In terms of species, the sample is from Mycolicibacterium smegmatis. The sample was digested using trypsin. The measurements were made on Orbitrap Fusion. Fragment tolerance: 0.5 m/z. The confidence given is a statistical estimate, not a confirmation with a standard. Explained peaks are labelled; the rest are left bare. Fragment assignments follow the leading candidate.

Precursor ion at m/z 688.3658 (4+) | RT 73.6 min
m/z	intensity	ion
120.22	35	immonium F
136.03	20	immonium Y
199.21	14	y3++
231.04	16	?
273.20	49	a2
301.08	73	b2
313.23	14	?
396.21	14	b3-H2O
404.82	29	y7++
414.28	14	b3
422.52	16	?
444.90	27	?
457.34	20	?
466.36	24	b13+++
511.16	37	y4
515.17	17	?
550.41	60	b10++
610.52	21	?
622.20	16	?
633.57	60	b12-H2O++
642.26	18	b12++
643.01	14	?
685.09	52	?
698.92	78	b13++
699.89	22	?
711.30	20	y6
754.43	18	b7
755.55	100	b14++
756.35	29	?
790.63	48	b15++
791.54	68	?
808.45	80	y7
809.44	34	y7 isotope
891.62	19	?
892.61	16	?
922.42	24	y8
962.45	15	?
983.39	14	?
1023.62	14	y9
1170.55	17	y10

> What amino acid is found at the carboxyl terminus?
Lysine, K.

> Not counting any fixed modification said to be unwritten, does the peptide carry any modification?
The answer is no.

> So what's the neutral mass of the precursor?
That works out to 2749.434 Da: (m/z − 1.00728) × 4.

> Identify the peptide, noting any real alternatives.
#1 HYIGGILHHAPSLLAFTNPTVNSYK (confident)

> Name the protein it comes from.
Glutamine synthetase (glnA, A0R079), residues 304 to 328.

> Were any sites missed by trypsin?
It has none.